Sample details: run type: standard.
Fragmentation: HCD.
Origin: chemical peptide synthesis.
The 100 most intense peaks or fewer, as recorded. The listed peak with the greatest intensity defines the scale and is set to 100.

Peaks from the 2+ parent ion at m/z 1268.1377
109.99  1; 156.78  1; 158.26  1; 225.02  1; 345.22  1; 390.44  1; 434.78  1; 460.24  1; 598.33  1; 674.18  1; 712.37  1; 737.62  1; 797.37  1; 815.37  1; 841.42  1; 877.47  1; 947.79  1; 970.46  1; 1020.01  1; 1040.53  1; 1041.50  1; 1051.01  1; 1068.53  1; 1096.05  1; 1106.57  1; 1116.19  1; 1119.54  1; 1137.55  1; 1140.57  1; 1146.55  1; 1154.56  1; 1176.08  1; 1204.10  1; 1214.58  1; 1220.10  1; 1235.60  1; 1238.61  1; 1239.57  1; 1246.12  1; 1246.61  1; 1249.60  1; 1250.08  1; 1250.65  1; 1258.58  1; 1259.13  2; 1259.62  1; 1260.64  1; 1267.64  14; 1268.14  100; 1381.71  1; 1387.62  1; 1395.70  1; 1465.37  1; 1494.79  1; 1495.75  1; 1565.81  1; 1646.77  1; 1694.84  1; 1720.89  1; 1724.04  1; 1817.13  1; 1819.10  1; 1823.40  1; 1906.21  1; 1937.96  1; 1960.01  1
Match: ALLHYNEEAVQINPKC(cam)FYTPK
Confidence in the match: 99%
Molecular formula: C116H175N29O33S | Neutral mass: 2534.261 Da
Peak annotations: 345.22 y3; 598.33 b5; 712.37 b6; 797.37 y6-H2O; 815.37 y6; 841.42 b7; 970.46 b8; 1040.53 y8; 1041.50 b9; 1051.01 y17^2; 1096.05 b18^2; 1119.54 y18^2; 1137.55 y9-NH3; 1140.57 b10; 1146.55 b19^2; 1154.56 y9; 1176.08 y19^2; 1259.13 precursor-H2O^2; 1259.62 precursor-H2O^2 isotope; 1268.14 precursor^2; 1381.71 b12; 1395.70 y11; 1494.79 y12; 1495.75 b13; 1565.81 y13; 1694.84 y14; 1720.89 b15; 1937.96 y16